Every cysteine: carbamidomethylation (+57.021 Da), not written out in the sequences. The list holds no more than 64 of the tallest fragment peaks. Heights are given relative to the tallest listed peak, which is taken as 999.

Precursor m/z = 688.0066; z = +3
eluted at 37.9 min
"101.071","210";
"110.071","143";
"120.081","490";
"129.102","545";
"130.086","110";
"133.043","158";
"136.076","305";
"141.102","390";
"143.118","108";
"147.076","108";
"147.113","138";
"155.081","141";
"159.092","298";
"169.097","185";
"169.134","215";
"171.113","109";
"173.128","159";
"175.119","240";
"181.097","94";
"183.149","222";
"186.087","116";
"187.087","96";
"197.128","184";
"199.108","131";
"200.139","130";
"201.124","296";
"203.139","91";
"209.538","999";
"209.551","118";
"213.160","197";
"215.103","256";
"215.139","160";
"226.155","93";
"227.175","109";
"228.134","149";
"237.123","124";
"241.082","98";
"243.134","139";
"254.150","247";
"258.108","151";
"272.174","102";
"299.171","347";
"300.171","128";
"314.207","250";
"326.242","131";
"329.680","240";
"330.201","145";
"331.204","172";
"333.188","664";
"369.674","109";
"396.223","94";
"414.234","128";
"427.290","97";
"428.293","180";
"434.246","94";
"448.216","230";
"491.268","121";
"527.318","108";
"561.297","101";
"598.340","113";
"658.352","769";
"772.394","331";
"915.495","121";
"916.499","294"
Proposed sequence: VDKAIDFNNCLNPIDGTR
Probability: 0.99
Modified residues: only the fixed ones
Theoretical neutral mass: 2060.9949 Da
Share of listed intensity explained: 30%
Stretches of unproven order: V1-D2, K3-A4, D6-L11, G16-T17
Annotated peaks:
  120.081 imm F
  133.043 imm C(cam)
  175.119 y1
  199.108 b4-NH3++
  215.103 b2
  329.680 y6++
  333.188 y3
  396.223 b4-H2O
  414.234 b4
  448.216 y4
  527.318 b5
  561.297 y5
  658.352 y6
  772.394 y7

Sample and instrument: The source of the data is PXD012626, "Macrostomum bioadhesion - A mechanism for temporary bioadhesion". Sampled organism(s): Macrostomum lignano. Sample conditions: strain: DV1. The peptides come from proteins digested with trypsin. Instrument used: Q Exactive. Fragmentation used: HCD.